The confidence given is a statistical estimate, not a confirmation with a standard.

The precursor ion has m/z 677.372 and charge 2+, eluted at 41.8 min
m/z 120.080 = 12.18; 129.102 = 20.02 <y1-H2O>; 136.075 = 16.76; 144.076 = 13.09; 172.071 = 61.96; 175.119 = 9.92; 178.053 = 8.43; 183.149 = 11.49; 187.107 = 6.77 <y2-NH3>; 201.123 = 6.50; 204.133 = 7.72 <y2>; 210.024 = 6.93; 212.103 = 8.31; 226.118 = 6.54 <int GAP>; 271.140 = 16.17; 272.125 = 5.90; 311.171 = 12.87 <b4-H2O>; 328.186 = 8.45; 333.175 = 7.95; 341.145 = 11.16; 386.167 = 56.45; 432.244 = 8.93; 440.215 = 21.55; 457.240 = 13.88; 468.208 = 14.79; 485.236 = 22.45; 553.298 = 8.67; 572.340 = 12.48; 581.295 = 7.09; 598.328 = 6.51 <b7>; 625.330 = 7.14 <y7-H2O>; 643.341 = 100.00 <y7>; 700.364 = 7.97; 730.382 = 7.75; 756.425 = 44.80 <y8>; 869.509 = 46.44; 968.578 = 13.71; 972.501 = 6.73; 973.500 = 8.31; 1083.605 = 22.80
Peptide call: TGIGAPTISTGPPGK
Match confidence: tentative
Measured neutral mass: 1352.729 Da

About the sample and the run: Organism(s): Mus musculus. Experimental condition: material: keratinocytes; genotype: Cre-inducible TurboID-MAP3K1 transgenic. enzyme=trypsin. The instrument in this experiment was Orbitrap Eclipse; ions were fragmented by HCD.